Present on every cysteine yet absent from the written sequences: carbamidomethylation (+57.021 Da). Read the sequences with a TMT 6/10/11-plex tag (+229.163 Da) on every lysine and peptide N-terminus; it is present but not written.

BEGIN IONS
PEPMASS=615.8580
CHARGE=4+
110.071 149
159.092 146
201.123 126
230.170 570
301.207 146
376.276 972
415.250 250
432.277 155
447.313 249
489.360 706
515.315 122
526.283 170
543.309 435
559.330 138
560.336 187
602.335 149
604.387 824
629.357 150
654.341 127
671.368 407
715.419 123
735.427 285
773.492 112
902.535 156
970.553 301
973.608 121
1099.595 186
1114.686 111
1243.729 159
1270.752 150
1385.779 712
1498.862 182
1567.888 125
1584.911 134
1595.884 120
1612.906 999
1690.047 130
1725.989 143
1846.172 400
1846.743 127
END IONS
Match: ANQQLEKDLNLMDIK
Probability correct: 0.99
Mods: only the fixed ones | Precursor error: +0.1 ppm | Bonds covered: 12 of 14 | Observed mass: 2459.403 Da | Stretches of unproven order: L5-K7
Matched peaks: {"cleaved tag": 230.170, "b1": 301.207, "y1": 376.276, "b2": 415.250, "y2": 489.360, "a3": 515.315, "b3-NH3": 526.283, "b3": 543.309, "internal-EKD": 602.335, "y3": 604.387, "b4-NH3": 654.341, "b4": 671.368, "internal-LEKD": 715.419, "y4": 735.427, "b7": 1270.752, "b8": 1385.779, "b9": 1498.862, "a10": 1584.911, "b10-NH3": 1595.884, "b10": 1612.906, "b11": 1725.989}

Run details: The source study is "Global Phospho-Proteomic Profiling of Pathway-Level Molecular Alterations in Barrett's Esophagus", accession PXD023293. Source organism: Homo sapiens. Experimental condition: material: esophageal biopsy; multiplexed: Barrett's esophagus, paired adjacent normal and non-Barrett's control biopsies. Protease used: trypsin. The instrument was Q Exactive HF-X. Peaks come from MaxQuant's processed lists, in which most multiply charged fragments are given as 1+.